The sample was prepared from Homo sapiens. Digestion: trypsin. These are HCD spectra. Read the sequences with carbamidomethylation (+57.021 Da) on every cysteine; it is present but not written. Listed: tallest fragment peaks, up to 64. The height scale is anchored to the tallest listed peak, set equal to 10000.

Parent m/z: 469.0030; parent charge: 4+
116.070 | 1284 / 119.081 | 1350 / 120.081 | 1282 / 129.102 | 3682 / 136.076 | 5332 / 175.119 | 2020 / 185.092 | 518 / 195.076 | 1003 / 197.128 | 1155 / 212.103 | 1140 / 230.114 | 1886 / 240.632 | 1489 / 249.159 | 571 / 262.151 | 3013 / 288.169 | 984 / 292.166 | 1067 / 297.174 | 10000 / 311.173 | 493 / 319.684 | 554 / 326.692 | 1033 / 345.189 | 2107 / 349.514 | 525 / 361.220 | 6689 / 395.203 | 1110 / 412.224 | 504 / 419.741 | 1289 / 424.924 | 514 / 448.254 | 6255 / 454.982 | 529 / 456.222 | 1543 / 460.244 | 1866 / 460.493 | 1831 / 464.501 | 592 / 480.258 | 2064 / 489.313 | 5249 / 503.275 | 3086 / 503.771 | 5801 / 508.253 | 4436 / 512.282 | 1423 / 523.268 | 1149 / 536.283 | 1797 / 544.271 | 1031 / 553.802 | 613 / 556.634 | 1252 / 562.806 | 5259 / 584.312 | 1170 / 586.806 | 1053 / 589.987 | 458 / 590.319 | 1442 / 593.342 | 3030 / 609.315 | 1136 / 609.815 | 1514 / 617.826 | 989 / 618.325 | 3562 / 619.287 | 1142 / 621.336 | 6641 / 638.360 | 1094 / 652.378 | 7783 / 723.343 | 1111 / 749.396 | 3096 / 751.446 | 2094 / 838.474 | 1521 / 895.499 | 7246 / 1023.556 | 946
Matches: {"STRYLQTQGSVYKVSR": 0.99}
Elemental formula: C81H133N25O26 | Matched intensity: 67% | Bonds covered: 13 of 15 | From protein: Substance-P receptor (TACR1, P25103) | Position in protein: 338-353 | Protein's organism: Homo sapiens | Measured neutral mass: 1871.983 Da | Residues the ladder does not order: S1-R3
Peak labels: 175.119 [y1], 262.151 [y2], 361.220 [y3], 489.313 [y4], 652.378 [y5], 326.692 [y5(2+)], 751.446 [y6], 838.474 [y7], 419.741 [y7(2+)], 895.499 [y8], 448.254 [y8(2+)], 1023.556 [y9], 512.282 [y9(2+)], 562.806 [y10(2+)], 345.189 [b3], 508.253 [b4], 621.336 [b5], 311.173 [b5(2+)], 749.396 [b6], 503.275 [y9-H2O(2+)], 503.771 [y9-NH3(2+)], 553.802 [y10-H2O(2+)], 617.826 [y11-H2O(2+)], 618.325 [y11-NH3(2+)], 480.258 [a4], 593.342 [a5], 464.501 [precursor-H2O(4+)], 212.103 [internal-QT-H2O], 230.114 [internal-QT], 292.166 [internal-YK], 136.076 [Y immonium]